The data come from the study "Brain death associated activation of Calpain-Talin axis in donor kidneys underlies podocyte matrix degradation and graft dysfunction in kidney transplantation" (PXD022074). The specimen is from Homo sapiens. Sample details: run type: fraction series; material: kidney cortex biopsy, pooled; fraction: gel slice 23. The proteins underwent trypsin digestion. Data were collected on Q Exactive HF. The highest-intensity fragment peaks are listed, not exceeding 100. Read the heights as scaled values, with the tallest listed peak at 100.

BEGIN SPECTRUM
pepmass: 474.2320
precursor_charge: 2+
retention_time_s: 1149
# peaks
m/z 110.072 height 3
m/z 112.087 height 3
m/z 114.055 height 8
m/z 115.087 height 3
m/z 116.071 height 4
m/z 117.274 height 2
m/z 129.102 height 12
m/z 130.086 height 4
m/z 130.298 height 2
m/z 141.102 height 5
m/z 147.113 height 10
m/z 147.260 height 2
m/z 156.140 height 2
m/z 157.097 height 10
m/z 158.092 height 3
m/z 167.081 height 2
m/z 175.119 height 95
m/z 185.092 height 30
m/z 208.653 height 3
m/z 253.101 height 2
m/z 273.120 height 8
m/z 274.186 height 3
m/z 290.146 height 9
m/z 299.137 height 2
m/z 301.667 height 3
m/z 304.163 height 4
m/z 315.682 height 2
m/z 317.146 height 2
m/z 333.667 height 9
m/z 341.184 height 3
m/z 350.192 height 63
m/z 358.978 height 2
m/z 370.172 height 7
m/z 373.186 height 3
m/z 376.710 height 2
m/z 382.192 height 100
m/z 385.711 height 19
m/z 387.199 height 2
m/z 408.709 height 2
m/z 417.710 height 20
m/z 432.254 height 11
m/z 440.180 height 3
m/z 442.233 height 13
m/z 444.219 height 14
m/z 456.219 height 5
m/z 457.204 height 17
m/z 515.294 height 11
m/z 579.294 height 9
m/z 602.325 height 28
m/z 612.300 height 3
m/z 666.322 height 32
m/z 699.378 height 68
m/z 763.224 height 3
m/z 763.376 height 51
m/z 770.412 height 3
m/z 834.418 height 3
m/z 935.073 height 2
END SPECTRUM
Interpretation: (ac)-AAPSM(ox)KER
Conf.: 0.90
Competing matches: none
Mods: acetylation on the N-terminus and oxidation on M5
Calculated mass: 946.4542 Da
Matched intensity: 82%
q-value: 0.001
Protein's organism: Homo sapiens
Fragment annotation: 112.087 -> imm. R-NH3, 114.055 -> b1, 157.097 -> a2, 158.092 -> y1-NH3, 167.081 -> b2-H2O, 175.119 -> y1, 185.092 -> b2, 290.146 -> y4++, 301.667 -> y5-CH4SO++, 304.163 -> y2, 333.667 -> y5++, 350.192 -> y6-CH4SO++, 373.186 -> y6-H2O++, 382.192 -> y6++, 385.711 -> y7-CH4SO++, 408.709 -> y7-H2O++, 417.710 -> y7++, 432.254 -> y3, 442.233 -> parent-CH4SO++, 515.294 -> y4-CH4SO, 579.294 -> y4, 602.325 -> y5-CH4SO, 666.322 -> y5, 699.378 -> y6-CH4SO, 763.376 -> y6, 770.412 -> y7-CH4SO, 834.418 -> y7